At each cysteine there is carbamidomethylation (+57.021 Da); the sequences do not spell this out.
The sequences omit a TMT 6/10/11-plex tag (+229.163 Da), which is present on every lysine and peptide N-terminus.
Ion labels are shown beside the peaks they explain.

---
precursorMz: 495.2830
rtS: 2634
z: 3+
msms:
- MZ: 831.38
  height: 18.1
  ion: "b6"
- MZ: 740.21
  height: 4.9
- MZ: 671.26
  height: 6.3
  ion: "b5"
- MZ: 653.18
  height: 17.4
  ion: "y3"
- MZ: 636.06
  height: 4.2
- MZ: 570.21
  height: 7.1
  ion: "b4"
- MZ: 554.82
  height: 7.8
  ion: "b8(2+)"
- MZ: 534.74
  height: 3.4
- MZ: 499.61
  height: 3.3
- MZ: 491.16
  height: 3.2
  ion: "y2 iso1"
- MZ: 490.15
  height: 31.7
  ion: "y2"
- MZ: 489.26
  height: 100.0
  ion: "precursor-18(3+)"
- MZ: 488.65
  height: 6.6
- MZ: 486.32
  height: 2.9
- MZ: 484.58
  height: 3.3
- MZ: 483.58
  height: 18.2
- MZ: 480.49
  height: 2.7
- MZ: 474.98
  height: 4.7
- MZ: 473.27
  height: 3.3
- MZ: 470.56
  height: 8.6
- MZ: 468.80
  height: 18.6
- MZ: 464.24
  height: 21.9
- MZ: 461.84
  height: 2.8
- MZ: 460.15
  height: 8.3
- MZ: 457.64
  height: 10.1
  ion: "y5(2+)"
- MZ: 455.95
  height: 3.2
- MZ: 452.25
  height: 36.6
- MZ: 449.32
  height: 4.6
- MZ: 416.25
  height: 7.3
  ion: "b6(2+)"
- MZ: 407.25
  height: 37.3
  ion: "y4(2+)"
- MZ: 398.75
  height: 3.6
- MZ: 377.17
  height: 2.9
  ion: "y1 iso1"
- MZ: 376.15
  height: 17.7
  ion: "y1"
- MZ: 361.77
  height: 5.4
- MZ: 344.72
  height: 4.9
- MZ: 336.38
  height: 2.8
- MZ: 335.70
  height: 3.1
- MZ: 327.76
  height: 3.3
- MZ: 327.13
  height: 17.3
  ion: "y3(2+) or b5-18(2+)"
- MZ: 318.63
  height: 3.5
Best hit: GVLATCYNK
Confidence: near certain, 99%
PTMs: only the fixed ones; Molecular formula: C60[13C]8H112N14[15N]2O18S; Calculated monoisotopic mass: 1482.8270 Da; Precursor error: +0.1 ppm; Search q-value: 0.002; Taxon: Mus musculus; Order not shown by the fragments: G1-A4

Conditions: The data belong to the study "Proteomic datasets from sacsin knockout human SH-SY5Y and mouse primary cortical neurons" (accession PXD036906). The sample originates from Mus musculus. For digestion, trypsin was used. Method used for fragmentation: CID. MS2 resolution: low (0.5 m/z tolerance).